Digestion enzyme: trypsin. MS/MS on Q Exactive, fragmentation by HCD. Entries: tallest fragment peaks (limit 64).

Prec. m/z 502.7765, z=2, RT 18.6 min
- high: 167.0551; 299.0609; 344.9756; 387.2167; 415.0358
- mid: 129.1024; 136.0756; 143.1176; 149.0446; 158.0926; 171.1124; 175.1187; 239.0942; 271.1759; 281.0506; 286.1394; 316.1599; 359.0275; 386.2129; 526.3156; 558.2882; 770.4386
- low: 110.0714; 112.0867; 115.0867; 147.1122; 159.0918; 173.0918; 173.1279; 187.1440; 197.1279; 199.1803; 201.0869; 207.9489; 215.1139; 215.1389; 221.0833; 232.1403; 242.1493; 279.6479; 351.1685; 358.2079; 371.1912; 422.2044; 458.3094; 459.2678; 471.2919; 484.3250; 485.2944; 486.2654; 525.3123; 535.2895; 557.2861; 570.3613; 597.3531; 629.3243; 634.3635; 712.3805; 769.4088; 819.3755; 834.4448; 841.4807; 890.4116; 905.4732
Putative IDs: {"VAAEVIAGM(ox)K": "fairly high, 90%"}
Calculated mass: 1003.5372 Da | Precursor mass error: +1.2 ppm | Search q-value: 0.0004
Fragment annotation:
- y1-H2O, 129.1024
- a2, 143.1176
- y1, 147.1122
- b2, 171.1124
- b3, 242.1493
- y3, 351.1685
- y4-CH4SO, 358.2079
- b4, 371.1912
- y4, 422.2044
- y5-CH4SO, 471.2919
- y5, 535.2895
- y6-CH4SO, 570.3613
- y6, 634.3635
- y8-CH4SO, 770.4386
- y9-CH4SO, 841.4807
- y9, 905.4732